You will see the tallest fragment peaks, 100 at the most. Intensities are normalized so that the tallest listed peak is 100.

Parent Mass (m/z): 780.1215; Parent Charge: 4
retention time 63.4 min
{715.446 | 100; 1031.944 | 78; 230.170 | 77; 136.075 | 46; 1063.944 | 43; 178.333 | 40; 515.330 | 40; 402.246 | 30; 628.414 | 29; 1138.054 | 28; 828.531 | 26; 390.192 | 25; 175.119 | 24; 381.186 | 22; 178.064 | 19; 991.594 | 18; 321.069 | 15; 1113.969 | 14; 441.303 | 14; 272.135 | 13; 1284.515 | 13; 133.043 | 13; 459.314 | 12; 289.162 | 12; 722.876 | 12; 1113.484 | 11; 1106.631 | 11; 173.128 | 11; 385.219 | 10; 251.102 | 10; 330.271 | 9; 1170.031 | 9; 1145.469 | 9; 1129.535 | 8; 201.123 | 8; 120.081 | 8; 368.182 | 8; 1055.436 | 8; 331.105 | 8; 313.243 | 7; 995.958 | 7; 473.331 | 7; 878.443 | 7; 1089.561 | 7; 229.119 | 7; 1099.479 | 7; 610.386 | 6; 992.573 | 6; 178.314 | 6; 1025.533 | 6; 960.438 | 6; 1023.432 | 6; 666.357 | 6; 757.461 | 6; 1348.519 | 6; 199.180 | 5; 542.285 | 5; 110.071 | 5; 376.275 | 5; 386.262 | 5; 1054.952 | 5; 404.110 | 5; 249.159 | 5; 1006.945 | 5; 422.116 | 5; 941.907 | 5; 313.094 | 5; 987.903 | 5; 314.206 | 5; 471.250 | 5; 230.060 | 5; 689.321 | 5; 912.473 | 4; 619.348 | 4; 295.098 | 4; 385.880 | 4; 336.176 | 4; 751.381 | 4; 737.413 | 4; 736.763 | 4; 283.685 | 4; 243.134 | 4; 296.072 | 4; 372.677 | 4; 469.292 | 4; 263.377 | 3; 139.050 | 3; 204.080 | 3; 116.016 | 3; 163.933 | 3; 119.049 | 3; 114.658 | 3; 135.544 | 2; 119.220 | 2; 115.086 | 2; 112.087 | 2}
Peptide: C[Carbamidomethyl]C[Carbamidomethyl]TK[TMT6plex]PESERM[Oxidation]PC[Carbamidomethyl]TEDYLSLILNR
Est. probability: 95%
Elemental formula: C126[13C]4H214N35[15N]O44S4
Share of listed intensity explained: 55%
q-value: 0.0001
Protein's organism: Bos taurus
Measured neutral mass: 3116.457 Da
Peak identities: 112.087 = imm R-NH3; 133.043 = a1; 136.075 = imm Y; 173.128 = LS-CO internal; 175.119 = y1; 201.123 = LS internal; 230.170 = cleaved tag; 272.135 = y2-NH3; 289.162 = y2; 314.206 = LSL internal; 321.069 = b2; 381.186 = b4-H2O^2; 385.219 = y3-NH3; 390.192 = b4^2; 402.246 = y3; 404.110 = b3-H2O; 422.116 = b3; 441.303 = TK[TMT6plex]-H2O internal; 459.314 = TK[TMT6plex] internal; 515.330 = y4; 619.348 = C[Carbamidomethyl]TK[TMT6plex] internal; 628.414 = y5; 689.321 = b9^2; 715.446 = y6; 828.531 = y7; 941.907 = b13^2; 991.594 = y8; 1055.436 = b15-NH3^2; 1063.944 = b15^2; 1145.469 = b16^2

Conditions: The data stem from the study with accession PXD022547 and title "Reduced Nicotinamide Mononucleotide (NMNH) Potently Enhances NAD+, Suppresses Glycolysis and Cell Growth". Sample species: Homo sapiens. Sample details: material: cultured cells. Proteins were subjected to digestion with trypsin. Fragmentation: HCD; instrument: Orbitrap Fusion Lumos.